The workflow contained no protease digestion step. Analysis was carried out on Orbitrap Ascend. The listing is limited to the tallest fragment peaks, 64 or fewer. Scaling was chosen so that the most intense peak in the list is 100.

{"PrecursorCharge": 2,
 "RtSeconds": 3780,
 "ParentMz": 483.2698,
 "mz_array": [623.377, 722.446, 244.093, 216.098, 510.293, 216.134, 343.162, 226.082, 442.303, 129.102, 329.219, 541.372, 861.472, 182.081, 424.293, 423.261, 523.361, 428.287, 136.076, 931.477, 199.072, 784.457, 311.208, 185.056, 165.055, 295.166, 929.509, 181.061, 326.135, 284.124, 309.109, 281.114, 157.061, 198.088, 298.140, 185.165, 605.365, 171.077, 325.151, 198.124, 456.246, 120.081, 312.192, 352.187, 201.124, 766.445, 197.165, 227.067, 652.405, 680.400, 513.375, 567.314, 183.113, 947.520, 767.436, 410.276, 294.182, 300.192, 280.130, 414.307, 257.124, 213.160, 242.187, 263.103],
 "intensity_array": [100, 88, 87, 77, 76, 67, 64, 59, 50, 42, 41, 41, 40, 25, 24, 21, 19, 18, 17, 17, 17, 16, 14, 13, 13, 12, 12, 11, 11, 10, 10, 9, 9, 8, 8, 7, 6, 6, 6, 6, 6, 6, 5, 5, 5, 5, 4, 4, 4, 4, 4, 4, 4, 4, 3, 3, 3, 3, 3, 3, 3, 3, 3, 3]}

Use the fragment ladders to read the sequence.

The neutral mass of the precursor (m/z 483.2698, 2+) is 964.525 Da.

Starting from water plus a proton (19.018), the y series reads from the C-terminus:
y1 182.081: +163.063 = Y
y2 295.166: +113.085 = L/I
y3 423.261: +128.095 = K
y4 510.293: +87.032 = S
y5 623.377: +113.084 = L/I
y6 722.446: +99.069 = V
MH+ - last y ion: 243.09 = perhaps D + Q, or E + N, or G + W (order unknown)

b series, read from the N-terminus, starting from a proton (1.007):
b2 244.093: +243.086 = perhaps D + Q, or E + N, or G + W (order unknown)
b3 343.162: +99.069 = V
b4 456.246: +113.084 = L/I
b? 784.457: +328.211 = a stretch of undetermined residues
Taking water and the last b ion from MH+ leaves 163.06 = Y

Putting the steps together: [243.086 Da]VLSKLY. This is not a full sequence. L stands for leucine or isoleucine, which have the same mass.

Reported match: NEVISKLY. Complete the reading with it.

The gap of 243.086 is NE, calculated 243.086.
Total: 964.523 Da calculated, 964.525 Da from the precursor.

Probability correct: 0.99
Ions assigned: 136.076 = imm. Y, 182.081 = y1, 183.113 = int(IS-H2O), 185.165 = int(VI-CO), 198.124 = int(SK-H2O), 201.124 = int(IS), 213.160 = int(VI), 216.098 = a2, 216.134 = int(SK), 226.082 = b2-H2O, 227.067 = b2-NH3, 242.187 = int(KL), 244.093 = b2, 295.166 = y2, 300.192 = int(VIS), 311.208 = int(ISK-H2O), 312.192 = y5++, 325.151 = b3-H2O, 326.135 = b3-NH3, 329.219 = int(ISK), 343.162 = b3, 423.261 = y3, 428.287 = int(VISK), 442.303 = int(ISKL), 456.246 = b4, 510.293 = y4, 605.365 = y5-H2O, 623.377 = y5, 722.446 = y6, 766.445 = b7-H2O, 767.436 = b7-NH3, 784.457 = b7